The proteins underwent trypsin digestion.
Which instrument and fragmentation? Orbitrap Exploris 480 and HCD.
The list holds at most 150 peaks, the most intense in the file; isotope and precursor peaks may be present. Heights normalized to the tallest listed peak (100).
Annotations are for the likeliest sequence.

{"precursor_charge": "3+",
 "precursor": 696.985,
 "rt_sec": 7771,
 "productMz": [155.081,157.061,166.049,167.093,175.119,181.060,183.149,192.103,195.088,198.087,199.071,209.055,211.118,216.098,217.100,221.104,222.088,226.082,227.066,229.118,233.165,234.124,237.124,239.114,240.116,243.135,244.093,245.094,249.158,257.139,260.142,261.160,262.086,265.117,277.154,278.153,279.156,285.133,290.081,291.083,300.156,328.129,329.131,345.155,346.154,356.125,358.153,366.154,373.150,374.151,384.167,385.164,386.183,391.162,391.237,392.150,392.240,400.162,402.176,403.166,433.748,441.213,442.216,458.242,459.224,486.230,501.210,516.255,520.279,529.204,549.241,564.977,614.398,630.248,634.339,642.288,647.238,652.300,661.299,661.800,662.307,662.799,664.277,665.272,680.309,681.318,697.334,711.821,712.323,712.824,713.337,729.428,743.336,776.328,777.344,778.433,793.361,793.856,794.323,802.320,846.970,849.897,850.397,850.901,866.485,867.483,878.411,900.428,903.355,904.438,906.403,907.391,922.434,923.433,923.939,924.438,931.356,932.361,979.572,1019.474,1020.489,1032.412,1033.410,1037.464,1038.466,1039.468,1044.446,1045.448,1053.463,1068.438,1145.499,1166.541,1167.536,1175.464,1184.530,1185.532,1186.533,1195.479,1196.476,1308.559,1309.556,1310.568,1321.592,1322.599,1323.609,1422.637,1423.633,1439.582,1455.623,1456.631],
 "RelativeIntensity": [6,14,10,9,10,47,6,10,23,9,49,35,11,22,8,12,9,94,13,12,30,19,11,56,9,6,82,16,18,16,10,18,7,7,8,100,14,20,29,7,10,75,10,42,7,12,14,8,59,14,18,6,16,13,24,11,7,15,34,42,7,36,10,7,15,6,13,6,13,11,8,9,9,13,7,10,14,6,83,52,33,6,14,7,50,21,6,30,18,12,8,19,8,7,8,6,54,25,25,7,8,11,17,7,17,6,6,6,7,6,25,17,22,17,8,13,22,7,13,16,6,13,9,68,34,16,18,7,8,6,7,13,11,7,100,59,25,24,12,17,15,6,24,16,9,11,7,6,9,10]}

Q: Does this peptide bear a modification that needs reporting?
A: Yes, the peptide carries carbamidomethylation on C12.

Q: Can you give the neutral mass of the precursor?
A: Evaluating 3 × (m/z − 1.00728) gives 2087.933 Da.

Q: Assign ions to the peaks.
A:
278.153  y2
391.237  y3
520.279  y4
680.309  y5
922.434  y7
1037.464  y8
1184.530  y9
1321.592  y10
661.299  y10^2+
1422.637  y11
711.821  y11^2+
793.361  y12^2+
849.897  y13^2+
244.093  b2
391.162  b3
906.403  b14^2+
260.142  y2-H2O
652.300  y10-H2O^2+
226.082  b2-H2O
227.066  b2-NH3
373.150  b3-H2O
486.230  b4-H2O
776.328  b12-H2O^2+
216.098  a2
211.118  int. TH-CO
221.104  int. TH-H2O
233.165  int. FL-CO
237.124  int. YT-CO
239.114  int. TH
243.135  int. EI
249.158  int. LY-CO
257.139  int. HF-CO
261.160  int. FL
262.086  int. C[Carbamidomethyl]E-CO
265.117  int. YT
277.154  int. LY
285.133  int. HF
290.081  int. C[Carbamidomethyl]E
384.167  int. YTH-H2O
386.183  int. THF
400.162  int. HFD
402.176  int. YTH
403.166  int. EIC[Carbamidomethyl]
501.210  int. THFD
529.204  int. HFDE
549.241  int. YTHF
217.100  a2 iso1
240.116  int. TH iso1
245.094  b2 iso1
279.156  y2 iso1
291.083  int. C[Carbamidomethyl]E iso1
374.151  b3-H2O iso1
392.240  y3 iso1
661.800  y10^2+ iso1
662.307  y10^2+ iso2
681.318  y5 iso1
712.323  y11^2+ iso1
712.824  y11^2+ iso2
793.856  y12^2+ iso1
850.397  y13^2+ iso1
850.901  y13^2+ iso2
923.433  y7 iso1
924.438  y7 iso2
1038.466  y8 iso1
1039.468  y8 iso2
1185.532  y9 iso1
1186.533  y9 iso2
1322.599  y10 iso1
1323.609  y10 iso2
1423.633  y11 iso1

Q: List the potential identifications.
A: ENFLYTHFDEIC[Carbamidomethyl]EIMK [0.99]

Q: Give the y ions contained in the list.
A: y2, y3, y4, y5, y7, y8, y9, y10, y11, y12 and y13.

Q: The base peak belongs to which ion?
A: m/z 1184.530 corresponds to y9, i.e. the last 9 residues (FDEICEIMK), charge 1+.